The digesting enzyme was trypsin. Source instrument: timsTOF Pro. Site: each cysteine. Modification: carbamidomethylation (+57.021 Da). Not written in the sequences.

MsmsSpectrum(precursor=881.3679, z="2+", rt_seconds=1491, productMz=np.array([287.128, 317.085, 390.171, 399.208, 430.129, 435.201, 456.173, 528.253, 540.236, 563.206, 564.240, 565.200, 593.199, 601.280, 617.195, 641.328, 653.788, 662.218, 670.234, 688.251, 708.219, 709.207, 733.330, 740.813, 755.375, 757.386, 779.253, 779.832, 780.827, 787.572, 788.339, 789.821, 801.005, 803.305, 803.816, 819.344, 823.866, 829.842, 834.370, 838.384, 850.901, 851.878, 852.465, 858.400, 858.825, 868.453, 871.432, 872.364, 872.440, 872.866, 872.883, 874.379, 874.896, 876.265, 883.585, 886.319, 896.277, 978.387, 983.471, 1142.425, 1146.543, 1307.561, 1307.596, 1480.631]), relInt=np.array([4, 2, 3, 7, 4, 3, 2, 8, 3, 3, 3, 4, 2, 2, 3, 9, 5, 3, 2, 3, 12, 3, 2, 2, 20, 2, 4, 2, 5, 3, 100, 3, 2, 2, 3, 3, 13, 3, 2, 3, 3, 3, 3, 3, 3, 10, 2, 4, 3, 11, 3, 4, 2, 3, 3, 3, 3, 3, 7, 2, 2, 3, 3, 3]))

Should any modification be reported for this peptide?
Negative.

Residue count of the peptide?
The peptide has 15 residues.

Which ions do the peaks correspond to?
mz,ion
399.208,y3
528.253,y4
641.328,y5
755.375,y6
868.453,y7
983.471,y8
1146.543,y9
653.788,y10^2
788.339,y13^2
823.866,y14^2
456.173,b5
779.253,b7
779.832,y13-17^2
876.265,b8-18
872.364,parent-18^2
872.866,parent-17^2
593.199,internal-PGDCY
708.219,internal-PGDCYD

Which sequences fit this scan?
{"DAPGDCYDINLESHR": "almost certain"}

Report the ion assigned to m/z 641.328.
The peak at m/z 641.328 is assigned to y5, which represents the last 5 residues (LESHR), charge 1+.

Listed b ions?
b5 and b7.

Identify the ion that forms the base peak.
The peak at m/z 788.339 belongs to y13^2, i.e. the last 13 residues (PGDCYDINLESHR), charge 2+.